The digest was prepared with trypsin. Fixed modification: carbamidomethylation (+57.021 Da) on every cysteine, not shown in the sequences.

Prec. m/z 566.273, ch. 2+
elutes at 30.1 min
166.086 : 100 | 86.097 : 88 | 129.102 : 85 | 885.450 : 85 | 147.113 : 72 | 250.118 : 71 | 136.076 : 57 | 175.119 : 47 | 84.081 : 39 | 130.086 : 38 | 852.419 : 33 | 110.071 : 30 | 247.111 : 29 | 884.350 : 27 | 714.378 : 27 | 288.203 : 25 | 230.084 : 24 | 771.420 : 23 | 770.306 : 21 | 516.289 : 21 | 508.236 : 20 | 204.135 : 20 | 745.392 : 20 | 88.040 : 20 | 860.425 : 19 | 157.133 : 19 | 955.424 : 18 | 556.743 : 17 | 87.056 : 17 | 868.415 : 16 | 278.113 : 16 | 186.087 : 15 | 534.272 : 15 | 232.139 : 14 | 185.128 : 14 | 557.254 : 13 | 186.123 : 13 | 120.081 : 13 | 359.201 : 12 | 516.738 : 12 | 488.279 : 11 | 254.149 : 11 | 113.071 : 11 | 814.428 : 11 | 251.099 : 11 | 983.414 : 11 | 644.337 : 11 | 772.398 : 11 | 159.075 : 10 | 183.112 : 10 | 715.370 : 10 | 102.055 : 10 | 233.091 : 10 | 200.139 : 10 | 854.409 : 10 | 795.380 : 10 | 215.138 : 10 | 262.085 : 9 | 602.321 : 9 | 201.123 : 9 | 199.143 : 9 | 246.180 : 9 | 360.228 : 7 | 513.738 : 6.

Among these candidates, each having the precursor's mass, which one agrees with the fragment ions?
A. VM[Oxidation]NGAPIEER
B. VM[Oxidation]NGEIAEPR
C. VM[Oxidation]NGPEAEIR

Answer: C (VM[Oxidation]NGPEAEIR). b and y ions that find a matching peak: 5 for A, 5 for B and 7 for C.

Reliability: 90%
Fragment ions:
86.097	imm. L/I
87.056	imm. N
102.055	imm. E
175.119	y1
183.112	b2-CH4SO
247.111	b2
288.203	y2
488.279	y4
516.738	y9²⁺
714.378	y6
868.415	y8-NH3
885.450	y8